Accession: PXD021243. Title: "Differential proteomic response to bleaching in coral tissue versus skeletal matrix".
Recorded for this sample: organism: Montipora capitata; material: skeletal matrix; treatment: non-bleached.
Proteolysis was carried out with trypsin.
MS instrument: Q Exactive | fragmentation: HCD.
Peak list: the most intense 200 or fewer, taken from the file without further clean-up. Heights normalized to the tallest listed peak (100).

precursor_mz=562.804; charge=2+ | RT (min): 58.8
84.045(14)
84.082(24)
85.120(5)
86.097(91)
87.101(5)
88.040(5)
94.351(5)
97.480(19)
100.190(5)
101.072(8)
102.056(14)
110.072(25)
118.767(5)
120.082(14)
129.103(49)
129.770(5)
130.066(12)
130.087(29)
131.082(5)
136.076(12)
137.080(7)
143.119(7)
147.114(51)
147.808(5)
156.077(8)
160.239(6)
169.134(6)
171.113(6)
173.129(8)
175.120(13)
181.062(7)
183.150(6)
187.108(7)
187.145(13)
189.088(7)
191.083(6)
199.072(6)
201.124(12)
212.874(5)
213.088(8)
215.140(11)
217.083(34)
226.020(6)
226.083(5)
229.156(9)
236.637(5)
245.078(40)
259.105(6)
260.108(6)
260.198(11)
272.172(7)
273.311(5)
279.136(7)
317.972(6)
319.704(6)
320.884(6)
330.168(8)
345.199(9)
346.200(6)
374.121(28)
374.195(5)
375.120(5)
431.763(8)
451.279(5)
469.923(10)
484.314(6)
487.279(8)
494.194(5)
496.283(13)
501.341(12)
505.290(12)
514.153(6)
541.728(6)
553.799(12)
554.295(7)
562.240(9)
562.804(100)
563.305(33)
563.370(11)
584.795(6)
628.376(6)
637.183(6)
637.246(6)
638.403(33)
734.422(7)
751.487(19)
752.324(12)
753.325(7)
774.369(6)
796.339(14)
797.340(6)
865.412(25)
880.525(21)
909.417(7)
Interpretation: DEELHQLLK (99%)
Share of listed intensity explained: 62%; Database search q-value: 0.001; Termini: one end was not made by the enzyme; Order not fixed by the main ion series: none
Matched peaks: imm E-H2O at 84.045; imm K-NH3 at 84.082; imm L/I at 86.097; imm L/I isotope at 87.101; a1 at 88.040; imm Q at 101.072; imm E at 102.056; imm H at 110.072; y1-H2O at 129.103; y1-NH3 at 130.087; y1 at 147.114; a2 at 217.083; b2 at 245.078; y2 at 260.198; y5++ at 319.704; b3 at 374.121; y7-H2O++ at 431.763; y4-NH3 at 484.314; y8-H2O++ at 496.283; y4 at 501.341; y8++ at 505.290; precursor-H2O++ at 553.799; precursor-H2O++ isotope at 554.295; precursor++ at 562.804; precursor++ isotope at 563.305; y5 at 638.403; y6 at 751.487; b6 at 752.324; b6 isotope at 753.325; b7 at 865.412; y7 at 880.525